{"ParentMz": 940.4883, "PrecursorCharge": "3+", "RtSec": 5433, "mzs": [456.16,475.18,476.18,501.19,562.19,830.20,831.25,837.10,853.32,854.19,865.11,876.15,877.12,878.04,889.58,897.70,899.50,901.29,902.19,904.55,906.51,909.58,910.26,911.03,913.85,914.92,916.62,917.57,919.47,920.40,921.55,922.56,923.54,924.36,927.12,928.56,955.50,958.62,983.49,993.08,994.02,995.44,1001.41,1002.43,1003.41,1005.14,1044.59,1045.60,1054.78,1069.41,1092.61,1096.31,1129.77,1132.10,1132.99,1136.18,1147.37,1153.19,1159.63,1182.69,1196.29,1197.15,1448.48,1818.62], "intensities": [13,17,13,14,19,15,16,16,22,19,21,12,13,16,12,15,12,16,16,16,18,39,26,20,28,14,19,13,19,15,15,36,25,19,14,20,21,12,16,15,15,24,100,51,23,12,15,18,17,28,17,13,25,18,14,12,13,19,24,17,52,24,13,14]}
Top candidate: NLEVLNFFN(deam)NQIEELPTQISSLQK
Probability: 0.30
Not ruled out: NLEVLNFFNN(deam)QIEELPTQISSLQK - 0.20; NLEVLN(deam)FFNNQIEELPTQISSLQK - 0.15; NLEVLNFFNNQ(deam)IEELPTQISSLQK - 0.15; other - 0.20
Localization is not certain.
Observed mass: 2818.443 Da
Identified fragments for the first candidate: 456.16 -> b4 | 475.18 -> y4 | 562.19 -> y5 | 853.32 -> b14^2 | 904.55 -> y8 | 909.58 -> b15^2 | 958.62 -> b16^2 | 983.49 -> y9-18 | 995.44 -> y17^2 | 1001.41 -> y9 | 1002.43 -> y9+i | 1069.41 -> y18^2 | 1092.61 -> b9 | 1129.77 -> b19^2 | 1182.69 -> y20^2

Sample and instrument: Digestion: trypsin. Fragmentation by CID. Low-resolution MS/MS; allow 0.5 m/z on fragment masses.